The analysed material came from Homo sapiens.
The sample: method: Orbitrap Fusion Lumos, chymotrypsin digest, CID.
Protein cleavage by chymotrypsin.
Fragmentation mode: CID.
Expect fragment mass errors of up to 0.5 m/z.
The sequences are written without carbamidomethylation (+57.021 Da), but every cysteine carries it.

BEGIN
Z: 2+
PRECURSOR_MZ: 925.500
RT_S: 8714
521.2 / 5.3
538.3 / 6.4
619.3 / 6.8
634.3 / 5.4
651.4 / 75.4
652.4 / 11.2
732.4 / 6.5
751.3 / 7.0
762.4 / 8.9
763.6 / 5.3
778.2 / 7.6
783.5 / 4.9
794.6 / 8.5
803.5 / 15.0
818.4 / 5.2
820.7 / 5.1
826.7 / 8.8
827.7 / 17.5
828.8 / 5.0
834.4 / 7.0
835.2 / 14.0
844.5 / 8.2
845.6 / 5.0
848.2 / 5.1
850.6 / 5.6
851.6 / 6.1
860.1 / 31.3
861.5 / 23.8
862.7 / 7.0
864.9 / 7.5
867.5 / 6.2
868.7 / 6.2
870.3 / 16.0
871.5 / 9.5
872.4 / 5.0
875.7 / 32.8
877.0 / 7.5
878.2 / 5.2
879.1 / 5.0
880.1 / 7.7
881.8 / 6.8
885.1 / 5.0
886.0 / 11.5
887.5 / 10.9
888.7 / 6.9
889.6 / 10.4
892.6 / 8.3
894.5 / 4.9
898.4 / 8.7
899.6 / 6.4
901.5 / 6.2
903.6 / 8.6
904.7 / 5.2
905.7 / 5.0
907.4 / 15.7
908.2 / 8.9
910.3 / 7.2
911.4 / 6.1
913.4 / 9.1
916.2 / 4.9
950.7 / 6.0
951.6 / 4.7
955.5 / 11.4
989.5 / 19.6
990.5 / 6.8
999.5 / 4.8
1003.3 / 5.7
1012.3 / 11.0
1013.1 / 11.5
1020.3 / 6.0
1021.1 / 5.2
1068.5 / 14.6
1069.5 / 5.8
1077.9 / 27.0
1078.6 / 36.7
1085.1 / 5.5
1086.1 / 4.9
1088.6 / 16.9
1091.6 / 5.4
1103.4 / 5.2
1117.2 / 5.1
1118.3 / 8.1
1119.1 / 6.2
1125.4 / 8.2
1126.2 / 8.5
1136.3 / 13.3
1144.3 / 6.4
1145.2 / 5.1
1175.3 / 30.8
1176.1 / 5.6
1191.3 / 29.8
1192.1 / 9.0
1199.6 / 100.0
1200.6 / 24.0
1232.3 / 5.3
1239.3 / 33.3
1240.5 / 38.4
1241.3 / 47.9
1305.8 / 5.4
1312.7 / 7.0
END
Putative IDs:
1. QLPQALPIQVDSEEGLL [0.90]
Mods: none; Chemical formula: C82H136N20O28; Share of listed intensity explained: 26%; Backbone bonds with an ion: 3 of 16; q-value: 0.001
Ions assigned: [(762.4, "y7"), (1199.6, "y11"), (1312.7, "y12"), (538.3, "b5"), (651.4, "b6"), (1088.6, "b10"), (521.2, "b5-NH3"), (634.3, "b6-NH3"), (844.5, "b8-NH3"), (861.5, "b8 or y8"), (989.5, "b9 or y9"), (652.4, "b6 isotope"), (845.6, "b8-NH3 isotope"), (1200.6, "y11 isotope")]